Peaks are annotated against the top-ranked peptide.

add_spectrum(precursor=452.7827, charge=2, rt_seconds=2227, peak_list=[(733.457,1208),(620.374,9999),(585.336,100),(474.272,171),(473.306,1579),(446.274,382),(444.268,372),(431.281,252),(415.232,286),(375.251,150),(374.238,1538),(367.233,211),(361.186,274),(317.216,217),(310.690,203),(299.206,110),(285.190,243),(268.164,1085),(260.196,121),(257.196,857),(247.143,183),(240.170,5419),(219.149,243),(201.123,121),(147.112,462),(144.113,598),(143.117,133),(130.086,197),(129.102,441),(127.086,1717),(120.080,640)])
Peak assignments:
620.374,y5
473.306,y4
374.238,y3
268.164,b3-NH3
257.196,a3
120.080,imm F
147.112,y1
129.102,y1-H2O
444.268,p-NH3^2
415.232,b4-NH3
285.190,b3
219.149,internal VF-CO
310.690,y5^2
130.086,y1-NH3
247.143,internal VF
474.272,internal FVLN
Candidates:
1. KGVFVLNK - 95%
Molecular formula: C43H73N11O10
Monoisotopic mass: 903.5542 Da
Error: -3.7 ppm
Observed mass: 903.551 Da
Termini: one end was not made by the enzyme
Residues the ladder does not order: K1-V3, L6-N7

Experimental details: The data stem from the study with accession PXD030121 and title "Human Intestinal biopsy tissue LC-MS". The material is from Homo sapiens. Sample details: material: colon biopsy tissue; clinical group: severe ulcerative colitis; treatment: none (no infliximab history). Proteolysis was carried out with trypsin. Fragment spectra were generated by HCD and measured on Orbitrap Exploris 480.